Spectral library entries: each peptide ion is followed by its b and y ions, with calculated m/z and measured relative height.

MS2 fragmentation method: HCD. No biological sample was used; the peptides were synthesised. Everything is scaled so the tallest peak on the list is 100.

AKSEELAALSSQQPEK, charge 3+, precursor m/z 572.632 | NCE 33
<peaks>
(1215.622, 1%) <b12>
(1087.563, 1%) <b11>
(1058.548, 2%) <y10>
(1000.531, 1%) <b10>
(987.511, 10%) <y9>
(916.473, 18%) <y8>
(913.499, 9%) <b9>
(803.389, 100%) <y7>
(800.415, 69%) <b8>
(785.391, 6%) <b15++>
(729.378, 38%) <b7>
(716.357, 39%) <y6>
(658.341, 20%) <b6>
(629.325, 12%) <y5>
(545.257, 11%) <b5>
(501.267, 9%) <y4>
(500.769, 2%) <b10++>
(458.740, 2%) <y8++>
(457.253, 1%) <b9++>
(416.214, 3%) <b4>
(402.198, 3%) <y7++>
(400.711, 5%) <b8++>
(373.208, 71%) <y3>
(365.193, 7%) <b7++>
(358.682, 2%) <y6++>
(329.674, 2%) <b6++>
(315.166, 2%) <y5++>
(287.171, 1%) <b3>
(276.155, 4%) <y2>
(273.132, 1%) <b5++>
(200.139, 6%) <b2>
(147.113, 11%) <y1>
</peaks>

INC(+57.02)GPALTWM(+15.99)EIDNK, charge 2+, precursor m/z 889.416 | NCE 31
<peaks>
(1550.698, 11%) <y13>
(1390.667, 50%) <y12>
(1333.646, 62%) <y11>
(1236.593, 13%) <y10>
(1165.556, 41%) <y9>
(1052.472, 100%) <y8>
(951.424, 46%) <y7>
(832.874, 11%) <y14++>
(827.408, 4%) <b8>
(775.853, 24%) <y13++>
(765.345, 26%) <y6>
(726.360, 10%) <b7>
(695.837, 11%) <y12++>
(667.326, 27%) <y11++>
(618.309, 25%) <y5>
(613.276, 14%) <b6>
(489.267, 19%) <y4>
(445.186, 11%) <b4>
(388.165, 38%) <b3>
(376.183, 46%) <y3>
(261.156, 39%) <y2>
(228.134, 52%) <b2>
(147.113, 12%) <y1>
</peaks>

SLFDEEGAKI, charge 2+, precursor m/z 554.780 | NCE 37
<peaks>
(908.436, 100%) <y8>
(761.368, 74%) <y7>
(646.341, 47%) <y6>
(517.298, 30%) <y5>
(388.255, 58%) <y4>
(331.234, 17%) <y3>
(260.197, 94%) <y2>
(201.123, 86%) <b2>
(132.102, 12%) <y1>
</peaks>

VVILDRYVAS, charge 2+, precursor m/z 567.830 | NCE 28
<peaks>
(1035.583, 6%) <y9>
(1029.609, 5%) <b9>
(958.572, 26%) <b8>
(936.515, 94%) <y8>
(859.504, 17%) <b7>
(823.431, 51%) <y7>
(710.347, 29%) <y6>
(696.440, 5%) <b6>
(595.320, 5%) <y5>
(518.295, 1%) <y9++>
(515.308, 1%) <b9++>
(479.790, 3%) <b8++>
(468.761, 7%) <y8++>
(439.219, 1%) <y4>
(430.255, 7%) <b7++>
(425.312, 2%) <b4>
(412.219, 1%) <y7++>
(348.724, 2%) <b6++>
(312.228, 23%) <b3>
(276.155, 1%) <y3>
(199.144, 100%) <b2>
(177.087, 33%) <y2>
(106.050, 13%) <y1>
</peaks>

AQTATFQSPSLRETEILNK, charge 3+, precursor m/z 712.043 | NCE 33
<peaks>
(1386.759, 15%) <y12>
(1299.727, 16%) <y11>
(968.013, 66%) <y17++>
(917.489, 47%) <y16++>
(881.970, 66%) <y15++>
(831.446, 47%) <y14++>
(757.912, 36%) <y13++>
(693.883, 36%) <y12++>
(650.367, 28%) <y11++>
(487.324, 13%) <y4>
(374.240, 33%) <y3>
(301.151, 24%) <b3>
(261.156, 65%) <y2>
(244.166, 8%) <y4++>
(200.103, 100%) <b2>
(147.113, 42%) <y1>
</peaks>

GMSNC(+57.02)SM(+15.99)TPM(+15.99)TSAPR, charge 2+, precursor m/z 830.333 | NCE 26
<peaks>
(1270.522, 8%) <y11>
(1110.492, 35%) <y10>
(1023.460, 22%) <y9>
(876.424, 38%) <y8>
(784.242, 6%) <b7>
(775.377, 100%) <y7>
(736.302, 28%) <y13++>
(692.786, 21%) <y12++>
(635.765, 22%) <y11++>
(550.175, 9%) <b5>
(531.289, 10%) <y5>
(430.241, 10%) <y4>
(390.144, 7%) <b4>
(343.209, 30%) <y3>
(272.172, 50%) <y2>
(189.069, 4%) <b2>
(175.119, 10%) <y1>
</peaks>

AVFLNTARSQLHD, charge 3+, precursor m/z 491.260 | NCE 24
<peaks>
(1041.507, 1%) <y9>
(700.868, 2%) <y12++>
(669.867, 1%) <b12++>
(651.333, 100%) <y11++>
(577.799, 19%) <y10++>
(521.257, 17%) <y9++>
(413.712, 1%) <y7++>
(384.188, 1%) <y3>
(318.181, 3%) <b3>
(271.104, 4%) <y2>
(171.113, 12%) <b2>
(134.045, 4%) <y1>
</peaks>

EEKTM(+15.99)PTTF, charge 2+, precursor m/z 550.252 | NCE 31
<peaks>
(635.271, 25%) <b5>
(488.235, 11%) <b4>
(465.234, 38%) <y4>
(267.134, 88%) <y2>
(259.092, 10%) <b2>
(166.086, 100%) <y1>
</peaks>

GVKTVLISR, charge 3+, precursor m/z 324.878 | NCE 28
<peaks>
(688.435, 5%) <y6>
(598.392, 9%) <b6>
(587.388, 3%) <y5>
(488.319, 21%) <y4>
(485.308, 25%) <b5>
(408.769, 2%) <y7++>
(386.240, 11%) <b4>
(375.235, 100%) <y3>
(285.192, 6%) <b3>
(262.151, 60%) <y2>
(244.663, 2%) <y4++>
(188.121, 3%) <y3++>
(175.119, 24%) <y1>
(157.097, 3%) <b2>
</peaks>

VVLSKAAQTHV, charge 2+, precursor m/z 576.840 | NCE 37
<peaks>
(1053.605, 2%) <y10>
(1035.595, 1%) <b10>
(954.537, 31%) <y9>
(898.536, 3%) <b9>
(841.453, 38%) <y8>
(797.488, 1%) <b8>
(754.421, 18%) <y7>
(669.429, 2%) <b7>
(626.326, 43%) <y6>
(598.392, 4%) <b6>
(555.289, 25%) <y5>
(527.306, 11%) <y10++>
(518.301, 4%) <b10++>
(484.251, 9%) <y4>
(477.772, 24%) <y9++>
(421.230, 21%) <y8++>
(399.260, 3%) <b4>
(377.714, 13%) <y7++>
(356.193, 21%) <y3>
(312.228, 10%) <b3>
(255.145, 42%) <y2>
(199.144, 100%) <b2>
(118.086, 1%) <y1>
</peaks>

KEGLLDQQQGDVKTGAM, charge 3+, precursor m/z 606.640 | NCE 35
<peaks>
(1212.585, 3%) <b11>
(912.479, 20%) <b8>
(906.435, 12%) <y9>
(799.413, 3%) <b15++>
(784.420, 45%) <b7>
(778.376, 79%) <y8>
(721.355, 22%) <y7>
(656.361, 100%) <b6>
(606.328, 71%) <y6>
(549.283, 5%) <b10++>
(541.334, 97%) <b5>
(520.772, 4%) <b9++>
(507.260, 81%) <y5>
(456.743, 14%) <b8++>
(428.250, 76%) <b4>
(392.714, 21%) <b7++>
(379.165, 18%) <y4>
(328.684, 18%) <b6++>
(315.166, 14%) <b3>
(278.117, 3%) <y3>
(271.171, 2%) <b5++>
(258.145, 29%) <b2>
(221.095, 23%) <y2>
(150.058, 86%) <y1>
</peaks>

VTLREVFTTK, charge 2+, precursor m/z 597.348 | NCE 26
<peaks>
(1047.583, 100%) <b9>
(946.536, 96%) <b8>
(845.488, 65%) <b7>
(698.420, 32%) <b6>
(599.351, 22%) <b5>
(595.345, 17%) <y5>
(496.277, 23%) <y4>
(349.208, 46%) <y3>
(248.160, 81%) <y2>
(201.123, 12%) <b2>
(147.113, 91%) <y1>
</peaks>

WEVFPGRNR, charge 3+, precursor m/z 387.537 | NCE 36
<peaks>
(746.406, 8%) <y6>
(599.337, 51%) <y5>
(502.284, 8%) <y4>
(487.762, 35%) <y8++>
(423.241, 33%) <y7++>
(373.706, 57%) <y6++>
(316.129, 5%) <b2>
(300.172, 100%) <y5++>
(289.162, 14%) <y2>
(251.646, 5%) <y4++>
(175.119, 34%) <y1>
</peaks>